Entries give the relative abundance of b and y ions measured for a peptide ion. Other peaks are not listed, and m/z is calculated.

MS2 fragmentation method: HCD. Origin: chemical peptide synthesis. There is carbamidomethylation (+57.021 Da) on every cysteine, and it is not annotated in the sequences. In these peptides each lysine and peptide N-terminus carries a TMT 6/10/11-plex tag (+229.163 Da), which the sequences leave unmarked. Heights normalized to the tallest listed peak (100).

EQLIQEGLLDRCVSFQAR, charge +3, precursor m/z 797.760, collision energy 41
175.119:72 [y1]
246.156:11 [y2]
359.213:51 [b1]
374.215:7 [y3]
434.211:3 [y7++]
487.271:85 [b2]
512.261:48 [y8++]
521.283:12 [y4]
569.775:4 [y9++]
600.355:100 [b3]
608.315:25 [y5]
707.383:17 [y6]
711.370:31 [y12++]
713.440:55 [b4]
762.933:5 [b11++]
775.891:5 [y13++]
839.920:4 [y14++]
841.498:21 [b5]
842.948:5 [b12++]
867.414:31 [y7]
892.482:4 [b13++]
896.462:6 [y15++]
935.998:9 [b14++]
953.004:5 [y16++]
970.541:9 [b6]
1009.533:6 [b15++]
1017.033:6 [y17++]
1023.515:4 [y8]
1027.562:20 [b7]
1073.562:6 [b16++]
1109.080:7 [b17++]
1140.646:4 [b8]
1368.757:3 [b10]

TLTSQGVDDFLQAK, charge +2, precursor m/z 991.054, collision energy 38
331.218:100 [b1]
376.276:98 [y1]
444.302:78 [b2]
447.313:94 [y2]
545.350:67 [b3]
575.371:65 [y3]
632.382:32 [b4]
688.456:34 [y4]
760.440:31 [b5]
817.462:39 [b6]
835.524:46 [y5]
916.530:17 [b7]
950.551:32 [y6]
1031.557:26 [b8]
1065.578:21 [y7]
1146.584:49 [b9]
1164.646:4 [y8]
1221.668:20 [y9]
1293.652:20 [b10]
1349.726:4 [y10]
1406.736:10 [b11]
1436.758:8 [y11]
1534.795:7 [b12]
1537.806:6 [y12]
1605.832:2 [b13]
1650.890:2 [y13]

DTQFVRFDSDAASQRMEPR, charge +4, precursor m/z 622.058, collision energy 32
175.119:14 [y1]
272.172:100 [y2]
523.264:36 [y9++]
574.303:7 [b3]
619.822:14 [b8++]
624.294:14 [y11++]
720.852:43 [b10++]
721.372:50 [b4]
738.686:93 [b17+++]
756.370:14 [b11++]

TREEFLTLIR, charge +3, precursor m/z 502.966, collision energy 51
175.119:100 [y1]
244.163:14 [b2++]
288.203:13 [y2]
308.684:9 [b3++]
331.218:17 [b1]
373.206:59 [b4++]
401.287:11 [y3]
446.740:19 [b5++]
487.319:2 [b2]
502.335:26 [y4]
553.806:2 [b7++]
615.419:13 [y5]
745.404:12 [b4]
762.487:6 [y6]
891.530:5 [y7]
892.473:9 [b5]
1005.557:2 [b6]
1020.572:4 [y8]

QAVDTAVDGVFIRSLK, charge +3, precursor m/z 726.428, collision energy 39
120.081:5 [imm F]
358.229:24 [b1]
366.750:1 [y4++]
376.276:17 [y1]
423.292:2 [y5++]
429.266:16 [b2]
489.360:6 [y2]
496.826:2 [y6++]
528.334:10 [b3]
546.361:2 [y7++]
574.871:100 [y8++]
576.392:14 [y3]
632.385:2 [y9++]
643.361:23 [b4]
681.919:2 [y10++]
717.438:5 [y11++]
732.493:2 [y4]
744.409:7 [b5]
767.961:21 [y12++]
801.446:2 [b13++]
815.446:10 [b6]
825.475:7 [y13++]
875.009:6 [y14++]
901.504:2 [b15++]
910.528:15 [y15++]
914.514:5 [b7]
992.645:6 [y6]
1029.541:15 [b8]
1086.563:5 [b9]
1148.735:4 [y8]
1185.631:2 [b10]
1263.762:2 [y9]
1534.915:1 [y12]

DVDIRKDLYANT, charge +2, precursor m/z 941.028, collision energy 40
234.108:3 [y2]
345.197:69 [b1]
444.266:15 [b2]
559.292:100 [b3]
593.371:5 [b6++]
650.885:59 [b7++]
661.885:22 [y9++]
672.377:9 [b4]
707.427:7 [b8++]
768.933:5 [y11++]
788.959:9 [b9++]
824.477:4 [b10++]
828.478:7 [b5]
881.499:7 [b11++]
1053.578:4 [y7]
1322.763:12 [y9]
1536.858:2 [y11]

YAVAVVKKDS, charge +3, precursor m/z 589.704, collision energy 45
393.234:94 [b1]
464.271:100 [b2]
468.300:5 [y4++]
517.834:10 [y5++]
563.339:71 [b3]
567.368:8 [y6++]
578.335:31 [y3]
595.389:6 [b7++]
602.887:9 [y7++]
634.376:87 [b4]
652.421:11 [y8++]
687.940:13 [y9++]
733.445:51 [b5]
832.513:23 [b6]
935.593:10 [y4]
1034.661:13 [y5]
1133.729:6 [y6]
1204.767:11 [y7]

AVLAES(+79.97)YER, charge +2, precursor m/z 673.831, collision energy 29
175.119:100 [y1]
301.207:42 [b1]
304.162:15 [y2]
400.276:45 [b2]
467.225:41 [y3]
513.360:36 [b3]
584.397:30 [b4]
713.440:29 [b5]
1172.544:7 [b8]

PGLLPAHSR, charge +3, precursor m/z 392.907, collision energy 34
175.119:10 [y1]
200.109:10 [y3++]
235.627:4 [y4++]
262.151:8 [y2]
284.154:32 [y5++]
384.244:45 [b2]
399.210:23 [y3]
470.247:28 [y4]
497.328:100 [b3]
567.300:67 [y5]
610.413:19 [b4]

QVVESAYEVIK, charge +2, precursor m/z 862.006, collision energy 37
358.229:100 [b1]
376.276:90 [y1]
457.297:69 [b2]
489.360:43 [y2]
556.366:43 [b3]
588.428:30 [y3]
685.408:41 [b4]
717.471:19 [y4]
772.440:24 [b5]
843.477:31 [b6]
880.534:18 [y5]
951.571:9 [y6]
1006.541:23 [b7]
1038.603:22 [y7]
1135.583:37 [b8]
1167.646:17 [y8]
1234.652:26 [b9]
1266.714:17 [y9]
1347.736:10 [b10]
1365.783:15 [y10]

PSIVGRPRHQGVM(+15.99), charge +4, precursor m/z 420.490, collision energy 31
166.053:35 [y1]
364.900:3 [b8+++]
410.586:11 [b9+++]
414.255:53 [b2]
420.269:9 [b6++]
451.579:3 [y12+++]
453.272:18 [b10+++]
472.279:100 [b11+++]
505.302:23 [b12+++]
527.339:17 [b3]
546.846:3 [b8++]
576.806:7 [y10++]
707.915:4 [b11++]

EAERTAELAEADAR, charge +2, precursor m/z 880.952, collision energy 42
175.119:30 [y1]
246.156:100 [y2]
359.213:13 [b1]
361.183:1 [y3]
430.250:7 [b2]
432.220:5 [y4]
508.764:7 [b7++]
559.292:9 [b3]
565.306:2 [b8++]
600.825:2 [b9++]
632.300:2 [y6]
665.346:5 [b10++]
700.865:1 [b11++]
715.394:2 [b4]
745.384:4 [y7]
758.378:7 [b12++]
816.441:2 [b5]
874.427:1 [y8]
945.464:2 [y9]
1016.521:4 [b7]
1046.511:4 [y10]
1515.749:2 [b12]
1586.786:2 [b13]

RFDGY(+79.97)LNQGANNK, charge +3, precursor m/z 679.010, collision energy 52
193.639:15 [b1++]
267.173:2 [b2++]
324.687:100 [b3++]
353.198:45 [b4++]
376.276:33 [y1]
386.271:22 [b1]
474.713:28 [b5++]
490.319:17 [y2]
531.255:2 [b6++]
533.340:7 [b2]
588.276:5 [b7++]
604.362:10 [y3]
648.367:24 [b3]
675.399:4 [y4]
705.388:10 [b4]
732.420:4 [y5]
948.418:4 [b5]